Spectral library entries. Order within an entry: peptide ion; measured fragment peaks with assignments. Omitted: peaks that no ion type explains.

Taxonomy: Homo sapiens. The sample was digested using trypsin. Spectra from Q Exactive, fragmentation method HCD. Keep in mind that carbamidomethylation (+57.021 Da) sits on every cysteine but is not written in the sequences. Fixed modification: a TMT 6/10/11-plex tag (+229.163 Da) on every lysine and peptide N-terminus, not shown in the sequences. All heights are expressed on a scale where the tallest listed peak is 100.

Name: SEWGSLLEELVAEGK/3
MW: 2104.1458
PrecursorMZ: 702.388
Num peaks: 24
215.139 7 int. LE-CO
230.170 30 tag ion
241.082 5 int. EE-H2O
243.134 24 int. LE
259.093 17 int. EE
372.176 7 int. LEE
376.275 30 y1+
433.297 76 y2+
446.245 7 b2+
485.264 5 int. LLEE
544.330 6 y3-H2O+
562.340 61 y3+
633.377 92 y4+
689.346 7 b4+
732.445 26 y5+
748.385 9 a5+
758.366 28 b5-H2O+
776.378 56 b5+
861.465 16 a6+
871.450 7 b6-H2O+
889.462 100 b6+
1002.543 40 b7+
1131.585 29 b8+
1260.630 40 b9+
ID confidence: 99%